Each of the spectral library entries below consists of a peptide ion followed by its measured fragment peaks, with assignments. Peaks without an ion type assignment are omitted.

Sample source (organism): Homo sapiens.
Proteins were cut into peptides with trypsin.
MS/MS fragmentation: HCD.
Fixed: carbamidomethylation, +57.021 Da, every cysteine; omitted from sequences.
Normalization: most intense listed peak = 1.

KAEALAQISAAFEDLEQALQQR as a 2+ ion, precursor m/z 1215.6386
```text
120.081 [0.07] imm(F)
175.119 [0.23] y1
185.129 [0.04] AL internal
200.140 [0.08] b2
272.124 [0.14] AEA internal
303.178 [0.08] y2
311.171 [0.08] b3-18
313.188 [0.06] LAQ internal
329.182 [0.19] b3
384.224 [0.05] ALAQ internal
385.208 [0.14] AEAL internal
400.219 [0.19] b4
431.236 [0.29] y3
485.309 [0.15] a5
495.293 [0.05] b5-18
513.304 [0.52] b5
544.320 [0.07] y4
556.344 [0.04] a6
584.342 [0.59] b6
615.356 [0.14] y5
684.400 [0.06] a7
694.390 [0.05] b7-18
695.372 [0.15] b7-17
712.400 [0.60] b7
743.415 [0.30] y6
797.490 [0.08] a8
808.459 [0.08] b8-17
825.484 [0.70] b8
872.461 [0.16] y7
912.516 [0.19] b9
965.543 [0.06] b10-18
966.535 [0.04] b10-17
983.552 [0.28] b10
985.545 [0.38] y8
1054.591 [0.26] b11
1100.569 [0.23] y9
1201.664 [0.08] b12
1206.627 [0.07] prec-18^2
1207.127 [0.17] prec-17^2
1207.622 [0.31] prec-17^2 M+1
1229.620 [0.27] y10
1330.701 [0.07] b13
1376.687 [0.49] y11
1445.738 [0.05] b14
1447.718 [0.48] y12
1518.754 [0.32] y13
1558.805 [0.05] b15
1605.788 [1.00] y14
1718.871 [0.51] y15
1829.910 [0.08] y16-17
1846.934 [0.24] y16
1917.969 [0.28] y17
2102.102 [0.05] y19
```
Chance of being right: 0.99

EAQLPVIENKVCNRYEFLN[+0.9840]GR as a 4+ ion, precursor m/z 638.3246
```text
101.071 [0.35] imm(Q)
102.055 [0.09] a1
120.081 [0.09] imm(F)
136.076 [0.10] imm(Y)
169.133 [0.50] PV-28 internal
173.092 [0.16] a2
175.119 [0.06] y1
183.076 [0.20] b2-18
183.149 [0.02] LP-28 internal
185.165 [0.06] VI-28 internal
197.128 [0.53] PV internal
200.103 [0.16] AQ internal
201.087 [0.06] b2
211.144 [0.04] LP internal
213.160 [0.03] VI internal
214.154 [0.11] QL-28 internal
215.139 [0.04] IE-28 internal
232.140 [0.65] y2
242.149 [0.04] QL internal
243.134 [0.03] IE internal
310.212 [0.08] LPV internal
311.134 [1.00] b3-18
329.145 [0.15] b3
347.167 [0.07] y3
424.218 [0.04] b4-18
439.254 [0.05] PVIE internal
442.229 [0.02] b4
528.270 [0.09] y8^2
557.606 [0.03] y13^3
585.283 [0.03] y9^2
600.620 [0.03] y14^3
607.322 [0.05] y5
665.302 [0.12] y10^2
671.337 [0.10] y16^3
681.395 [0.02] PVIENK internal
703.688 [0.70] y17^3
714.836 [0.13] y11^2
741.386 [0.07] y18^3
778.882 [0.06] y12^2
827.395 [0.03] y13-17^2
835.906 [0.18] y13^2
891.428 [0.04] y14-18^2
891.920 [0.06] y14-17^2
899.422 [0.06] y7
900.427 [0.28] y14^2
948.456 [0.04] y15-17^2
956.968 [0.31] y15^2
997.987 [0.02] y16-17^2
1006.501 [0.11] y16^2
1055.032 [0.10] y17^2
```
Chance of being right: 0.99

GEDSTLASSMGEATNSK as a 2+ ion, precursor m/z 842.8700
```text
129.103 [0.12] y1-18
130.087 [0.05] y1-17
147.113 [0.30] y1
159.077 [0.12] a2
187.072 [0.31] b2
234.148 [0.07] y2
302.098 [0.11] b3
302.172 [0.07] STL internal
449.235 [0.16] y4
520.276 [0.46] y5
706.341 [0.48] y7
837.381 [0.34] y8
924.418 [0.33] y9
1011.451 [0.89] y10
1082.478 [1.00] y11
1195.569 [0.34] y12
```
Chance of being right: 0.99

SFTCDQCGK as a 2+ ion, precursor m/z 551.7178
```text
101.071 [0.03] imm(Q)
120.081 [0.21] imm(F)
129.102 [0.12] y1-18
130.086 [0.07] y1-17
133.043 [0.08] imm(C(cam))
147.112 [0.09] y1
187.107 [0.04] y2-17
204.134 [0.08] y2
207.112 [1.00] a2
235.107 [0.22] b2
336.154 [0.05] b3
364.164 [0.14] y3
384.142 [0.04] y6^2
434.668 [0.07] y7^2
474.209 [0.02] y4-18
475.196 [0.08] y4-17
492.224 [0.08] y4
499.192 [0.06] y8-18^2
542.709 [0.06] prec-18^2
543.214 [0.06] prec-18^2 M+1
607.248 [0.21] y5
767.279 [0.28] y6
868.325 [0.52] y7
```
Chance of being right: 0.99

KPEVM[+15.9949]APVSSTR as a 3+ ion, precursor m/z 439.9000
```text
112.087 [0.03] imm(R-17)
157.109 [0.02] y1-18
158.093 [0.05] y1-17
169.098 [0.03] b3-18^2
169.134 [0.25] PV-28 internal
175.119 [0.27] y1
189.087 [0.02] ST internal
197.129 [0.08] PV internal
209.093 [0.02] PE-18 internal
226.155 [0.08] b2
227.103 [0.05] PE internal
247.111 [0.02] VM[+15.9949] internal
259.141 [0.04] y2-17
276.167 [0.04] y2
301.155 [0.03] b5^2
326.171 [0.04] PEV internal
337.187 [0.03] b3-18
355.197 [0.03] b3
363.199 [0.10] y3
432.223 [0.05] y4-18
433.207 [0.06] y4-17
436.256 [0.02] b4-18
450.232 [1.00] y4
454.267 [0.39] b4
473.207 [0.03] PEVM[+15.9949] internal
531.291 [0.02] y5-18
537.305 [0.07] b5-64
544.244 [0.04] PEVM[+15.9949]A internal
549.300 [0.33] y5
601.302 [0.15] b5
608.341 [0.16] b6-64
628.344 [0.04] y6-18
629.331 [0.03] y6-17
644.345 [0.08] a6
646.353 [0.51] y6
654.334 [0.02] b6-18
672.340 [0.42] b6
717.388 [0.06] y7
```
Chance of being right: 0.99